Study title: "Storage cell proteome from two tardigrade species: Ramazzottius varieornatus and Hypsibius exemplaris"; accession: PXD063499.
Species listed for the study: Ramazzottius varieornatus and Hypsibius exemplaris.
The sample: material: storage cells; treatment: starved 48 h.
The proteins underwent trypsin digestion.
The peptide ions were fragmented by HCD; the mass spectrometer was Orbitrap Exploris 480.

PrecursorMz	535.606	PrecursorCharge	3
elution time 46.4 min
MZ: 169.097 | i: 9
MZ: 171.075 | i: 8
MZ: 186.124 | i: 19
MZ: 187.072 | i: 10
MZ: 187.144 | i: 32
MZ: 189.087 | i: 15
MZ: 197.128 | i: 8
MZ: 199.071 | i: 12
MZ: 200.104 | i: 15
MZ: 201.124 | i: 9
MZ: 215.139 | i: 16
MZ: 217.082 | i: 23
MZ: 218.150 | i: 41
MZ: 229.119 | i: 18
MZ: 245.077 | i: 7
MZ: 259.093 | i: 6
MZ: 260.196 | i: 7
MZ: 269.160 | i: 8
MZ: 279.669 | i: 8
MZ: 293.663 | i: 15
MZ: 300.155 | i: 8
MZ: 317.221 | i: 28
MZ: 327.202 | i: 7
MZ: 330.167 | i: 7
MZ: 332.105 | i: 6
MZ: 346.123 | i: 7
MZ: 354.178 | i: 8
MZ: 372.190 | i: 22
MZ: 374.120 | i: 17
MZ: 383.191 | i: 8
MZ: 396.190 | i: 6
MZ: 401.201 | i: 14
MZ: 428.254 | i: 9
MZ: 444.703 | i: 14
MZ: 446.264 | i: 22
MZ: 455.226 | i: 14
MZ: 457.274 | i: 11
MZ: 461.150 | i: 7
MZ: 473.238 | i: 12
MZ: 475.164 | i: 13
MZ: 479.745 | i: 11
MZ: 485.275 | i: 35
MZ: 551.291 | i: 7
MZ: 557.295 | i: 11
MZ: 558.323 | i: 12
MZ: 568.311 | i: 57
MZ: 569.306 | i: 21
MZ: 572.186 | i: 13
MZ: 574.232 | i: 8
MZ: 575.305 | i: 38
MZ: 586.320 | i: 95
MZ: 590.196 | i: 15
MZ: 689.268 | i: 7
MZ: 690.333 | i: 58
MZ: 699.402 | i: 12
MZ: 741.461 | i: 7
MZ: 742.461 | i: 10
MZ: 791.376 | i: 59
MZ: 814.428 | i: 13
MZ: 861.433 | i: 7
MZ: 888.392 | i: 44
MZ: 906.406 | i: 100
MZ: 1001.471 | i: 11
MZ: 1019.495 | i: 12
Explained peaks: y2 at 218.15, y3 at 317.22, y4 at 446.26, y5 at 575.31, y6 at 690.33, y7 at 791.38, y7^2+ at 396.19, y8 at 906.41, y9 at 1019.50, b2 at 186.12, b4 at 372.19, b5 at 485.28, b6 at 586.32, b6^2+ at 293.66, b7 at 699.40, b8 at 814.43, y2-NH3 at 201.12, y4-H2O at 428.25, y5-H2O at 557.30, y8-H2O at 888.39, y8-H2O^2+ at 444.70, y9-H2O at 1001.47, b2-NH3 at 169.10, b4-H2O at 354.18, b6-H2O at 568.31, a5 at 457.27, a6 at 558.32, GE internal at 187.07, IT-CO internal at 187.14, DT-CO internal at 189.09, IT-H2O internal at 197.13, DT-H2O internal at 199.07, IT internal at 215.14, DT internal at 217.08, ID internal at 229.12, DE internal at 245.08, EE internal at 259.09, GEI internal at 300.16, TID internal at 330.17, TDE internal at 346.12, DEE internal at 374.12, GEIT internal at 401.20, DTDE internal at 461.15, TDEE internal at 475.16
Candidate sequences: {"GKGEITIDTDEEVAK": "99%"}
PTMs: none; Elemental formula: C67H113N17O28; Calculated mass: 1603.7941 Da; Explained intensity: 83%; Bonds covered: 11 of 14; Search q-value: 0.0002; Protein: Uncharacterized protein (RvY_00769-1, A0A1D1UNQ9); Location: 233-247; Species: Ramazzottius varieornatus; Neutral mass: 1603.796 Da; Stretches of unproven order: G1-K2, G3-E4, A14-K15